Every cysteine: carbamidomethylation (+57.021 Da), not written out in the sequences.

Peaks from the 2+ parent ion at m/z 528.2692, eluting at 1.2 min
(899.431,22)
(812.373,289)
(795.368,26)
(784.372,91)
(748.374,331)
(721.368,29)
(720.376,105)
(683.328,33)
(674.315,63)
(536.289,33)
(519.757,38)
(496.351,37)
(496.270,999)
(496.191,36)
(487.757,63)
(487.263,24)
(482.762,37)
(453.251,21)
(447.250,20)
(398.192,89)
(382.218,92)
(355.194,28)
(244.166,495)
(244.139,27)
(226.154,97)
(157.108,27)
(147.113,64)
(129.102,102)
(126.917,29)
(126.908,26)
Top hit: RGPAPGM(+15.99)EPK
Est. probability: 0.99
PTMs: oxidation on M7
Precursor error: +0.8 ppm
Intensity explained: 82%
Backbone bonds with an ion: 6 of 9
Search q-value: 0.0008
Precursor neutral mass: 1054.524 Da
Identified fragments:
(899.431,22) (y9)
(812.373,289) (b8)
(795.368,26) (?)
(784.372,91) (a8)
(748.374,331) (b8-CH4SO)
(721.368,29) (?)
(720.376,105) (?)
(683.328,33) (b7)
(674.315,63) (y6)
(536.289,33) (b6)
(519.757,38) (parent-NH3²⁺)
(496.351,37) (?)
(496.270,999) (parent-CH4SO²⁺)
(496.191,36) (?)
(487.757,63) (?)
(487.263,24) (?)
(482.762,37) (?)
(453.251,21) (?)
(447.250,20) (?)
(398.192,89) (?)
(382.218,92) (b4)
(355.194,28) (y3-H2O)
(244.166,495) (y2)
(244.139,27) (?)
(226.154,97) (y2-H2O)
(157.108,27) (?)
(147.113,64) (y1)
(129.102,102) (y1-H2O)
(126.917,29) (?)
(126.908,26) (?)

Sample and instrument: Protease: trypsin. The experiment used HCD for fragmentation.